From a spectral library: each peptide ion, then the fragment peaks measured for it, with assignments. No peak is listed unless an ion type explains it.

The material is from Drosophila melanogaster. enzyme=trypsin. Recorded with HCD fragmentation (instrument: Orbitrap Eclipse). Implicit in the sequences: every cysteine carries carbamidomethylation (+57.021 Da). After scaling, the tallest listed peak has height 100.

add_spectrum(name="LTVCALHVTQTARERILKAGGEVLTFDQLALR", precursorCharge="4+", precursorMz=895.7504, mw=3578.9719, peaks={963.525: (100, "y8"), 862.477: (57, "y7"), 1089.596: (55, "y29^3"), 835.797: (48, "b23^3 isotope"), 1076.609: (46, "y9"), 715.409: (43, "y6"), 600.383: (41, "y5"), 1122.619: (38, "y30^3"), 873.157: (34, "b24^3"), 215.139: (28, "b2"), 891.748: (28, "precursor-NH3^4 isotope"), 974.879: (26, "y26^3"), 1036.252: (26, "y28^3"), 891.497: (25, "precursor-NH3^4"), 835.463: (25, "b23^3"), 187.144: (24, "a2"), 296.197: (18, "b3-H2O"), 1012.573: (18, "y27^3"), 867.979: (18, "y31^4 2nd isotope"), 197.128: (17, "b2-H2O"), 1309.736: (16, "b24^2 isotope"), 994.539: (15, "b27^3 isotope"), 1203.159: (15, "b22^2"), 1252.691: (14, "b23^2"), 842.717: (14, "y30^4 2nd isotope"), 906.839: (13, "b25^3"), 842.467: (13, "y30^4 isotope"), 867.482: (12, "y31^4"), 1156.303: (12, "y31^3"), 891.246: (11, "precursor-H2O^4"), 175.119: (10, "y1"), 929.193: (10, "y25^3"), 359.240: (9, "y3"), 842.213: (9, "y30^4"), 472.324: (8, "y4"), 1175.673: (8, "y10"), 994.204: (7, "b27^3"), 867.728: (7, "y31^4 isotope"), 527.264: (6, "b5-H2O"), 1309.231: (6, "b24^2"), 482.267: (5, "y8^2"), 288.203: (5, "y2")})
Reliability: confident